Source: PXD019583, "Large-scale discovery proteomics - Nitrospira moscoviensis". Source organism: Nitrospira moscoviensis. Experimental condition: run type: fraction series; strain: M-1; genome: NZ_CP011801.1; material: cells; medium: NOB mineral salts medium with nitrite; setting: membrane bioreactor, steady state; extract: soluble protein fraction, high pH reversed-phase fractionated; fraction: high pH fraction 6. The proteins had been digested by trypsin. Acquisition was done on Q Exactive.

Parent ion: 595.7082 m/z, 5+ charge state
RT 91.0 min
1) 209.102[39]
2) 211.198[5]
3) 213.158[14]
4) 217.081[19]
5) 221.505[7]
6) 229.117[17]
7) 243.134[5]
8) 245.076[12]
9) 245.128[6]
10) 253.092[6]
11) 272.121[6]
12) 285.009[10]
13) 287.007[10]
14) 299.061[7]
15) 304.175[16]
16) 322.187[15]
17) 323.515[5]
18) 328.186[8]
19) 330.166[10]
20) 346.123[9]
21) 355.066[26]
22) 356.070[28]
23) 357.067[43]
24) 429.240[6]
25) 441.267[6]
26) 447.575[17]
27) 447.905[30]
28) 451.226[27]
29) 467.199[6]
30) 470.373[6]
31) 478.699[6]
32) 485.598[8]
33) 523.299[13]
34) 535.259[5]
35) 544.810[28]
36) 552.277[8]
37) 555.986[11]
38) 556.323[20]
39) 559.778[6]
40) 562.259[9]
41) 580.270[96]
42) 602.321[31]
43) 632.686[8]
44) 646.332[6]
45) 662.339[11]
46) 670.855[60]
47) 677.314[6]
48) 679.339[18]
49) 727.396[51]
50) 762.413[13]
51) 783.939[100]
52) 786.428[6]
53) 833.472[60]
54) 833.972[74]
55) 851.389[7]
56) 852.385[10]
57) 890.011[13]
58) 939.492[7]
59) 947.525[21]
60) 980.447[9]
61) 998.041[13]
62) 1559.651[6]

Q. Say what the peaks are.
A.
209.102  b2
213.158  int(IV)
217.081  int(TD)
229.117  int(EV)
243.134  int(LE)
245.076  int(DE)
245.128  int(PF)
253.092  int(HD)
272.121  int(VGD)
304.175  b3-H2O
322.187  b3
328.186  int(DIV)
330.166  int(TDI)
346.123  int(DET)
441.267  int(DIVL)
447.575  y11 3+
451.226  b4
544.810  y9 2+
552.277  a5
555.986  y14 3+
556.323  y14 3+ isotope
562.259  b5-H2O
580.270  b5
602.321  y10 2+
662.339  y11-NH3 2+
670.855  y11 2+
679.339  b6
727.396  y12 2+
762.413  y6
783.939  y13 2+
833.472  y14 2+
833.972  y14 2+ isotope
851.389  b8
890.011  y15 2+
947.525  y16 2+
980.447  b9
998.041  y17 2+

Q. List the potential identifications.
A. {"HALEEVGDETDIVLIHDAVRPFLTER": "confident, 98%"}

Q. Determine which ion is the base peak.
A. The signal at m/z 783.939 corresponds to y13 2+, namely the last 13 residues (LIHDAVRPFLTER), charge 2+.

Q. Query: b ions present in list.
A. b2, b3, b4, b5, b6, b8 and b9.